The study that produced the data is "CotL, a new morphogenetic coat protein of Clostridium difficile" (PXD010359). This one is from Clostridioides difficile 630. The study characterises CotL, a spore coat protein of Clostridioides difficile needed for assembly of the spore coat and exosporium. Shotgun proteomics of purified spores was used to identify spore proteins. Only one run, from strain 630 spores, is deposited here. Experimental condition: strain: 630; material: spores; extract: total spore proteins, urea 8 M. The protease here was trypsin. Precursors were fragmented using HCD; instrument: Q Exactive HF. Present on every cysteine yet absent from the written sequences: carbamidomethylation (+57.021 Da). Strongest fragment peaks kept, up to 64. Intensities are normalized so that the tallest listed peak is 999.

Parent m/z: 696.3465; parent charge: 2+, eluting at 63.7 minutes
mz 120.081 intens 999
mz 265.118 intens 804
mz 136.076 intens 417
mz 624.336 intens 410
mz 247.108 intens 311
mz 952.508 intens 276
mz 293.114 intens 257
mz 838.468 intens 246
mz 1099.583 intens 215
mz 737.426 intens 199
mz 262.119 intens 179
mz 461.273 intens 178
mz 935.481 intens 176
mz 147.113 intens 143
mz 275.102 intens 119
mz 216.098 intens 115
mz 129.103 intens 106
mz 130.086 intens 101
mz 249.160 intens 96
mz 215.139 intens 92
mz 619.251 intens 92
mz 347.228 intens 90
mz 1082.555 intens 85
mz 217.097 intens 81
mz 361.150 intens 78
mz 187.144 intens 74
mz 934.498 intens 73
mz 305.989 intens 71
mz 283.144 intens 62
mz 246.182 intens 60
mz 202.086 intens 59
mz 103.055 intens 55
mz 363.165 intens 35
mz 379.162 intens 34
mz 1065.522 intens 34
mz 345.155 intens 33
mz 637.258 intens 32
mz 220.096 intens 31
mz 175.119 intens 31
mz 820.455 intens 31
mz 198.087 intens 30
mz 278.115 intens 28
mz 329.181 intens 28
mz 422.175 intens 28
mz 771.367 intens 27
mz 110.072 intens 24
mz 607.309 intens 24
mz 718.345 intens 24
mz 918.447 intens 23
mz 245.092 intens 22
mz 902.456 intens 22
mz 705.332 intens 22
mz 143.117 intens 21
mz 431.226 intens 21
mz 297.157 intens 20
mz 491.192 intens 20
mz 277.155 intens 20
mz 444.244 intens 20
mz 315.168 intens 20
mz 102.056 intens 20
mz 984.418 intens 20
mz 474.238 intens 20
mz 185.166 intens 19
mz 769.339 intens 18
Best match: EYFNTLYNTVK
Certainty: very strong
Formula: C65H94N14O20
Mass error: +1.1 ppm
Share of listed intensity explained: 84%
Bonds covered: 9 of 10
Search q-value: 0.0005
Protein match: ATP synthase gamma chain (atpG, Q180W7)
Protein positions: 46-56
Taxon: Clostridioides difficile
Precursor neutral mass: 1390.678 Da
Ion assignments:
120.081 → F immonium
265.118 → a2+
136.076 → Y immonium
624.336 → y5+
952.508 → y8+
293.114 → b2+
838.468 → y7+
1099.583 → y9+
737.426 → y6+
262.119 → FN internal
461.273 → y4+
935.481 → y8-NH3+
147.113 → y1+
275.102 → b2-H2O+
216.098 → NT internal
129.103 → y1-H2O+
130.086 → y1-NH3+
249.160 → LY-CO internal
215.139 → TL internal
347.228 → y3+
1082.555 → y9-NH3+
361.150 → YNT-H2O internal
187.144 → TL-CO internal
934.498 → y8-H2O+
246.182 → y2+
363.165 → FNT internal
379.162 → YNT internal
345.155 → FNT-H2O internal
637.258 → b5-H2O+
820.455 → y7-H2O+
198.087 → NT-H2O internal
278.115 → YN internal
329.181 → NTL internal
422.175 → b3-H2O+
607.309 → y5-NH3+
297.157 → NTV-H2O internal
277.155 → LY internal
444.244 → y4-NH3+
315.168 → NTV internal
102.056 → a1+